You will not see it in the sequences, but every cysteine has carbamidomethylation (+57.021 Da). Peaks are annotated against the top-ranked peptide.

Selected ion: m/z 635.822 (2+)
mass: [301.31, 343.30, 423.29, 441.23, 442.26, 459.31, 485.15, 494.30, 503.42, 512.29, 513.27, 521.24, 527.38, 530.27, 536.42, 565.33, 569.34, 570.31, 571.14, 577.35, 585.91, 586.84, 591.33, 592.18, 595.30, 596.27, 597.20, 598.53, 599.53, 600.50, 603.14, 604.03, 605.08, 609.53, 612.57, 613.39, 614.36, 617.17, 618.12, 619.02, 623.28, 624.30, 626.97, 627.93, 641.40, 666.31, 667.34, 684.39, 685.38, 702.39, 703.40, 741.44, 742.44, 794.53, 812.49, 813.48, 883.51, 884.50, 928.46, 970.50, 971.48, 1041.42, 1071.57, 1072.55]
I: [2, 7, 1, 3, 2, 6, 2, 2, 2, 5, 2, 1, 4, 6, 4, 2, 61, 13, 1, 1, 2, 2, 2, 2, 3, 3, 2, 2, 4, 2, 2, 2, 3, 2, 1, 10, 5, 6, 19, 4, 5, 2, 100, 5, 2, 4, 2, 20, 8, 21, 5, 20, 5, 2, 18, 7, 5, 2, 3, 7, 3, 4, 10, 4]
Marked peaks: 343.30 y3 +PAR, 569.34 y5 +PE, 741.44 y7 +TA, 812.49 y8 +A, 883.51 y9 +A, 970.50 y10 +S, 1071.57 y11 +T, 536.42 y11^2, 459.31 b5, 530.27 b6 +A, 702.39 b8 +TA, 928.46 b10 +PE, 623.28 y6-17, 441.23 b5-18, 512.29 b6-18, 613.39 b7-18, 684.39 b8-18, 626.97 parent-18^2, 570.31 y5 M+1, 624.30 y6-17 M+1, 703.40 b8 M+1, 742.44 y7 M+1, 813.48 y8 M+1, 884.50 y9 M+1, 971.48 y10 M+1, 1072.55 y11 M+1
Best match: AQTSAATAPEPAR
Estimated probability: 0.99
Explained intensity: 75%
Precursor neutral mass: 1269.629 Da

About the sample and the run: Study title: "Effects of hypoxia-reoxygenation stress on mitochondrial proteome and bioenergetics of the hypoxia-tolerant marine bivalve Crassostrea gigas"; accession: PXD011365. Organism of origin: Magallana gigas. Sample conditions: material: gill mitochondria; extract: phosphoprotein-enriched mitochondrial proteins. The sample was digested using trypsin. Method used for fragmentation: CID. MS2 resolution: low (0.5 m/z tolerance).